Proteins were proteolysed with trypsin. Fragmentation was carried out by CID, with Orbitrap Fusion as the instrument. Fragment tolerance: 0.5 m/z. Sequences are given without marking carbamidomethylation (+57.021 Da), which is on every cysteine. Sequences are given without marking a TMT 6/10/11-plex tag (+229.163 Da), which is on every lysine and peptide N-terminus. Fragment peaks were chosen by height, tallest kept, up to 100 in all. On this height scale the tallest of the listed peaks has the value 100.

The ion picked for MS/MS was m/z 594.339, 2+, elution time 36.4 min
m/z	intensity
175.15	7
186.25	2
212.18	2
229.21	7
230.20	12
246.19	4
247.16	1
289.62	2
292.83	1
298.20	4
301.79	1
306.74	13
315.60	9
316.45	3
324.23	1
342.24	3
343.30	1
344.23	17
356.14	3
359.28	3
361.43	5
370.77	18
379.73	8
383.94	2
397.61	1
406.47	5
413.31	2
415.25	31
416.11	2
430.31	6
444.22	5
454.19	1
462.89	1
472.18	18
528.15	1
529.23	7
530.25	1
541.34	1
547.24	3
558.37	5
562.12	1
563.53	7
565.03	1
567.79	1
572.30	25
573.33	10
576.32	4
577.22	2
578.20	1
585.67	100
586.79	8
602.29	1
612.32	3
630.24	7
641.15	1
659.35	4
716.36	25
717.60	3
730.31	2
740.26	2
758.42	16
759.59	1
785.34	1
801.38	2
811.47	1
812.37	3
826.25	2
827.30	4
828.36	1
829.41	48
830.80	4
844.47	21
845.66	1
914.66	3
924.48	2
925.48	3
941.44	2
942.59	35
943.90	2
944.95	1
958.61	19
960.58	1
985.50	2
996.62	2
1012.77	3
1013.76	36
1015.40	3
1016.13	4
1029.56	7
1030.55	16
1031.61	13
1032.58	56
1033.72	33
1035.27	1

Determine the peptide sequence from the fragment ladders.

Given a precursor m/z of 594.339 and a charge of 2+, the neutral mass equals 1186.663 Da.

The y ladder begins at 19.018 (water plus a proton) and is read from the C-terminus:
y1 175.15: +156.13 = R
y2 246.19: +71.04 = A
y3 359.28: +113.09 = L/I
y4 430.31: +71.03 = A
y5 558.37: +128.06 = Q
y6 659.35: +100.98 = T
y7 716.36: +57.01 = G
y8 844.47: +128.11 = Q
Step from the final y ion to the whole peptide (MH+): 343.20 = N with the terminal +229.16

For the b series, read from the N-terminus and start from a proton (1.007):
b1 344.23: +343.22 = N with the terminal +229.16
b2 472.18: +127.95 = Q
b3 529.23: +57.05 = G
b4 630.24: +101.01 = T
b5 758.42: +128.18 = Q
b6 829.41: +70.99 = A
b7 942.59: +113.18 = L/I
b8 1013.76: +71.17 = A
Difference between MH+ less water and the last b ion: 155.90 = R

Record: peptide NQGTQAIAR, matched; mass 1186.662 Da, calculated. The mass differences alone cannot distinguish L from I.

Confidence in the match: high
Fragment matches: precursor-H2O 2+ = 585.67, b6 = 829.41, b8 = 1013.76, b7 = 942.59, y7 = 716.36, y8 = 844.47, b2 = 472.18, b1 = 344.23, b5 = 758.42, b3 = 529.23, y1 = 175.15, b4 = 630.24, y2-NH3 = 229.21, y4 = 430.31, y5 = 558.37, a2 = 444.22, y2 = 246.19, y6 = 659.35, y3 = 359.28, b7-NH3 = 925.48, b6-NH3 = 812.37, b4-H2O = 612.32, y3-NH3 = 342.24, b8-NH3 = 996.62, b5 M+1 = 759.59, b3 M+1 = 530.25, y8 M+1 = 845.66